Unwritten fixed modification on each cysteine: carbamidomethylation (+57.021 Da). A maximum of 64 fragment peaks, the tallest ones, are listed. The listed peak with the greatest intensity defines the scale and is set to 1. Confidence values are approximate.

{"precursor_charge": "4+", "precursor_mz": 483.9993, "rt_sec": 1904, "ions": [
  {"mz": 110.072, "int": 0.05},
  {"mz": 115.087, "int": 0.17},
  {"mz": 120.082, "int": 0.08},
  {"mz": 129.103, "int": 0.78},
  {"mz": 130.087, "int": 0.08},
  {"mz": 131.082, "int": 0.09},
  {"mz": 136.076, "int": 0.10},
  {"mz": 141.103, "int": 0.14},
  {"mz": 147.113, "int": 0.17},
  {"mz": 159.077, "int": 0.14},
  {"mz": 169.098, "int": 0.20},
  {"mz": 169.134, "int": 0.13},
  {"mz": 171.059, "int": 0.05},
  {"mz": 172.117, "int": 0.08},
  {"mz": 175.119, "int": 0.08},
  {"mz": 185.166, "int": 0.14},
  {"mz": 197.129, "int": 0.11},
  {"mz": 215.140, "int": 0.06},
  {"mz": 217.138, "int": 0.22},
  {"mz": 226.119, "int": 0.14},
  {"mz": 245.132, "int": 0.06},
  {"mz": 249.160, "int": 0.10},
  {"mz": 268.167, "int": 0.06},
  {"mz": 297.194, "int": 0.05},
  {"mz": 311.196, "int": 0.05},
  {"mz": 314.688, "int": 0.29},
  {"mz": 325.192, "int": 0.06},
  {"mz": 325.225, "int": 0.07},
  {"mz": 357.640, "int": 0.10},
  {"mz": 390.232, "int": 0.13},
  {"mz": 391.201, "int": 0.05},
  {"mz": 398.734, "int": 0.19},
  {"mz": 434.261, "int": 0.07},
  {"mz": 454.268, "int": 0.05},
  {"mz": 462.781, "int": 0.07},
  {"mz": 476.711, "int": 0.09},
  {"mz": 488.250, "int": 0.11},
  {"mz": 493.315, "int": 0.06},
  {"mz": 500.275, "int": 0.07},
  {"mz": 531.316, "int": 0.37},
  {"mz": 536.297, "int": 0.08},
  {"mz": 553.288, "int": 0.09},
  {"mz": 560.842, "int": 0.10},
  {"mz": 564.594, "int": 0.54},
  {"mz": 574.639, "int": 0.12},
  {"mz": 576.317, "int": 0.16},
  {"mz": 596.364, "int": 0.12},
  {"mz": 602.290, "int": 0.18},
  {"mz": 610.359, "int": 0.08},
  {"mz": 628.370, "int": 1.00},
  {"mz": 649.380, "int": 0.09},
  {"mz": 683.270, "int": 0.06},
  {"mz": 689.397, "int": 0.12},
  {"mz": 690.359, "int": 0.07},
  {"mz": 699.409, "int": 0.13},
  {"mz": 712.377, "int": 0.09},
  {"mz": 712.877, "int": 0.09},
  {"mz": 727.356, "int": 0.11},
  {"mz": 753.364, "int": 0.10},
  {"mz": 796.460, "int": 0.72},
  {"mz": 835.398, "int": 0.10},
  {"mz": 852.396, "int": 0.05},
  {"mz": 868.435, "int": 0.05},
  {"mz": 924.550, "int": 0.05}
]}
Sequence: [+42.0106]-GCPQPCAPVKPAPPSSLK
Estimated probability: 99%
PTMs: acetylation on the N-terminus
Precursor mass error: +4.3 ppm
Cleavages seen: 9 of 17
Protein: Rhophilin-1 (RHPN1, Q8TCX5)
Residues: 648-665
Protein's organism: Homo sapiens
Neutral mass: 1931.968 Da
Matched peaks: [(147.113, "y1+"), (434.261, "y4+"), (531.316, "y5+"), (628.370, "y6+"), (314.688, "y6++"), (699.409, "y7+"), (796.460, "y8+"), (398.734, "y8++"), (924.550, "y9+"), (462.781, "y9++"), (560.842, "y11++"), (596.364, "y12++"), (129.103, "y1-H2O+"), (130.087, "y1-NH3+"), (610.359, "y6-H2O+"), (454.268, "y9-NH3++"), (268.167, "APV internal"), (297.194, "KPA internal"), (325.225, "PVK internal"), (493.315, "PVKPA internal")]

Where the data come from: The sample under study is from Homo sapiens. Fragmentation: HCD.